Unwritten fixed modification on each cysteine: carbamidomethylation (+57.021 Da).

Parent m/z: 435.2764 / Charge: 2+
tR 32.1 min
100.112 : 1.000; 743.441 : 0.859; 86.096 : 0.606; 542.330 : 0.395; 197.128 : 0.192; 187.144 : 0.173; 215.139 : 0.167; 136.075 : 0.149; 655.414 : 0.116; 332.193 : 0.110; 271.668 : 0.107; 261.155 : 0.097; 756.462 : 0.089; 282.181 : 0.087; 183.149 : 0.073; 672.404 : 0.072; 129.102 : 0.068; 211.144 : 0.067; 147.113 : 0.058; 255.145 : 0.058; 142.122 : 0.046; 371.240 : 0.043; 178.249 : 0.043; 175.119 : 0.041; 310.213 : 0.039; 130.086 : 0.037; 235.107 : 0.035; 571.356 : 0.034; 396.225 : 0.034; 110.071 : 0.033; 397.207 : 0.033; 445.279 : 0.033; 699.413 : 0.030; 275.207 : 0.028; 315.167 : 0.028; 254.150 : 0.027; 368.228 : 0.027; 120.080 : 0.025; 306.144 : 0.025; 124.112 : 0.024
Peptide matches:
- ITLPIANK	0.99
Mods: none
Theoretical neutral mass: 868.5382 Da
Mass error: +0.1 ppm
Measured neutral mass: 868.538 Da
Order not fixed by the main ion series: none
Peak identities: immonium L/I = 86.10 | y5 = 542.33 | b2-H2O = 197.13 | a2 = 187.14 | b2 = 215.14 | y6 = 655.41 | y3 = 332.19 | y5^2 = 271.67 | y2 = 261.16 | y7 = 756.46 | internal PIA = 282.18 | internal LP-CO = 183.15 | y1-H2O = 129.10 | internal LP = 211.14 | y1 = 147.11 | b3-H2O = 310.21 | y1-NH3 = 130.09 | internal PIAN = 396.23 | y4 = 445.28 | y3-NH3 = 315.17

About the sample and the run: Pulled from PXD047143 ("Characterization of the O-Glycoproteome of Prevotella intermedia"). Organism of origin: Prevotella intermedia ATCC 25611 = DSM 20706. Experimental condition: strain: ATCC 25611. The sample was digested using trypsin. Mass spectrometer: Orbitrap Fusion Lumos.